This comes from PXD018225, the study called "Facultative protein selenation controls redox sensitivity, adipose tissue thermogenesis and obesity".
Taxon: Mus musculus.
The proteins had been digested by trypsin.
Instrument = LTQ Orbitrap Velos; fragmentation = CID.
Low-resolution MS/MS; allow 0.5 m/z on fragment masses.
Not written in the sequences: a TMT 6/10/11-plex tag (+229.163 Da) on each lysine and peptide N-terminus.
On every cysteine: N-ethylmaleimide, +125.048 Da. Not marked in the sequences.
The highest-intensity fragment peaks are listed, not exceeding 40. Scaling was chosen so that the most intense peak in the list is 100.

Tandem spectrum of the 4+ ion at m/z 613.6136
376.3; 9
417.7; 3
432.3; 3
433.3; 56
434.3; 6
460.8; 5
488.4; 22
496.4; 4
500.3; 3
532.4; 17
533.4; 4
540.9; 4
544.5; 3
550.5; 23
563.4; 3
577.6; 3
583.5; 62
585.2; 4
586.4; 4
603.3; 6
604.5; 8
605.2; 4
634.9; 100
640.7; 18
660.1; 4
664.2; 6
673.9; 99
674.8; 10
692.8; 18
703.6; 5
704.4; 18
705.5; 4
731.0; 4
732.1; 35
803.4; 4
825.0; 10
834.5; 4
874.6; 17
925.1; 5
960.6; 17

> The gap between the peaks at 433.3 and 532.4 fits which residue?
Measured gap 99.1 versus residue mass 99.1: a match to valine (V).

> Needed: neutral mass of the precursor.
2450.425 Da. Working: subtract the proton mass 1.00728 from the m/z, then multiply by 4.

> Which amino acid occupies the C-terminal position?
Lysine (K).

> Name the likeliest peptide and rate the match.
VDLYEAANKWVTAVGK
Match confidence: secure

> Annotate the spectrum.
y1+ at 376.3, y2+ at 433.3, y2+ iso1 at 434.3, y3+ at 532.4, y3+ iso1 at 533.4, y4-NH3+ at 586.4, y4+ at 603.3, y8++ at 673.9, y5+ at 704.4, y5+ iso1 at 705.5, y9++ at 731.0, b9++ at 732.1, y6+ at 803.4, b10++ at 825.0, b11++ at 874.6, b12++ at 925.1, b13++ at 960.6